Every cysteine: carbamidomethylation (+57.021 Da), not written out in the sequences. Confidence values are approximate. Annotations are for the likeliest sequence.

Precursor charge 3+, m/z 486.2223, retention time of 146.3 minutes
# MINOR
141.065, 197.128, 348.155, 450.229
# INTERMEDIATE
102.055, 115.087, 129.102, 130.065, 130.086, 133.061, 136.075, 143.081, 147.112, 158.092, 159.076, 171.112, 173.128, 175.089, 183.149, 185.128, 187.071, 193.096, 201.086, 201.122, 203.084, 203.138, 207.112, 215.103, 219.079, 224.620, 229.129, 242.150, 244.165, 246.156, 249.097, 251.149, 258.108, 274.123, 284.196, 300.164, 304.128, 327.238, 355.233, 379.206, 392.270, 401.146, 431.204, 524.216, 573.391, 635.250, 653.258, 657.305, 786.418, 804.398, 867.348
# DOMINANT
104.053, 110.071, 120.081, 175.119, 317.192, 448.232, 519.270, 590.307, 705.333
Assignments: 175.12: y1, 246.16: y2, 317.19: y3, 448.23: y4, 224.62: y4++, 519.27: y5, 590.31: y6, 705.33: y7, 804.40: y8, 524.22: b5, 653.26: b6, 867.35: b8, 158.09: y1-NH3, 229.13: y2-NH3, 300.16: y3-NH3, 431.20: y4-NH3, 304.13: b3-H2O, 635.25: b6-H2O, 207.11: a2, 115.09: internal-AA-CO, 143.08: internal-AA, 159.08: internal-DA-CO, 175.09: internal-MA-CO, 187.07: internal-DA, 201.09: internal-AE, 203.08: internal-MA, 215.10: internal-VD, 219.08: internal-SM, 258.11: internal-DAA, 274.12: internal-AAM, 102.06: immonium E, 104.05: immonium M, 120.08: immonium F
Putative peptide: FSSMAEVDAAMAAR
ID confidence: 99%
Runners-up: none
Species: Homo sapiens

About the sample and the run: The sample was obtained from Homo sapiens. Conditions of this sample: strain: K562; treatment: none (nuclear proteome); extract: nuclear extract, FASP digest; method: label-free, SAX fractionation; fraction: SAX pH 8. Frag. method: HCD.